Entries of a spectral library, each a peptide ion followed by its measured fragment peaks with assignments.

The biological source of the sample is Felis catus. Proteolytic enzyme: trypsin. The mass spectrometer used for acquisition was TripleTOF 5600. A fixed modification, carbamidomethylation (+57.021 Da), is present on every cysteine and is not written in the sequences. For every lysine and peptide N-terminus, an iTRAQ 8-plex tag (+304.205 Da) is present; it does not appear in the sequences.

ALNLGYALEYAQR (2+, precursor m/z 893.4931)
136.0753 5 imm. Y
145.1068 5
175.1194 9 y1
201.1832 9
203.1838 5
205.1903 5
219.1942 7
305.2099 8 intact tag
376.2474 46 b1
418.2941 6
489.3337 13 b2
537.2573 7
537.2844 12 y4
571.3932 6
603.3722 29 b3
716.4493 9 b4
716.4809 5
773.4835 7 b5
779.4009 5 y6
850.4230 5
850.4492 6 y7
884.9730 6 precursor-NH3^2+
936.5611 5 b6
1007.5764 7 b7
1013.4914 5 y8
1070.5045 13
1070.5336 24 y9
1183.5684 7
1183.5968 11 y10
1183.6354 8
1249.5924 6
1249.7078 6 b9
1297.6289 22
1297.6705 30 y11
1410.7263 42 y12
1410.7711 7
1410.7848 8
1410.8152 5
1481.7239 14
1481.7871 100
Estimated confidence: 99%

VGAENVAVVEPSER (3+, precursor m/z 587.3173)
136.0748 11
143.1107 10
158.0805 10
158.0962 8
162.0948 8
175.1172 33 y1
219.1926 14
296.1236 12
305.2159 12
374.1698 9 y3-NH3
376.2802 9 a1
404.2672 13
404.2801 45 b1
461.2925 28
461.3163 11
471.2205 25 y4-NH3
488.2459 82 y4
504.3557 10
523.2586 10
532.3400 32 b3
581.2882 11
617.2697 12
617.2916 20 y5
633.3900 8 a4
661.3648 11
661.3834 40 b4
716.3465 23 y6
716.3737 27
747.4054 10
775.3921 15
775.4219 100 b5
815.4160 36 y7
815.4537 19
873.4394 8
874.4823 11
874.4979 10 b6
886.4687 25 y8
887.4517 9
887.4972 15
945.5324 14 b7
Estimated confidence: 99%